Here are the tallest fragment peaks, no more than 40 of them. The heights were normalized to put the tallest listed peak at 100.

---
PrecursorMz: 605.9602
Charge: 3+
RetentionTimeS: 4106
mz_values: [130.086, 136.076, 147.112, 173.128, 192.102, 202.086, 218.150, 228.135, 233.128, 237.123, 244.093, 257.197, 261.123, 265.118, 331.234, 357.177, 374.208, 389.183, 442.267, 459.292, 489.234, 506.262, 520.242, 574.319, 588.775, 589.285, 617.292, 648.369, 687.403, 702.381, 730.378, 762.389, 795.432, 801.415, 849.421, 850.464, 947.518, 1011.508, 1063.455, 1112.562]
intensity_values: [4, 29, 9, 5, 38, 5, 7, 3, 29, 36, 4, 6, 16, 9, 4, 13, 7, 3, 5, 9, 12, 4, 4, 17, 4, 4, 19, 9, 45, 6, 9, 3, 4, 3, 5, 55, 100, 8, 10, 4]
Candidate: INVYYNEASGGNYVPR
Probability correct: 60%
Other candidates: -
Matched peaks: imm(Y) at 136.076; y8 at 849.421; b2 at 228.135; y7 at 762.389
Apparently also in the isolation window: YTPYLDQIAK, 2+, precursor 606.32. Ions: y1 at 147.112; y2 at 218.150; b2 at 265.118; y3 at 331.234; y4 at 459.292; y5 at 574.319; y6 at 687.403; y7 at 850.464; y8 at 947.518

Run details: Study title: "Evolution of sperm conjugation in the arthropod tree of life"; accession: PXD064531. Recorded for this sample: organism: Cuerna striata; material: spermatostyles (pooled from several males); extract: SDS-PAGE gel slice, in-gel tryptic digest; fraction: gel slice 3. Proteolysis was carried out with trypsin. Recorded on Orbitrap Fusion Lumos.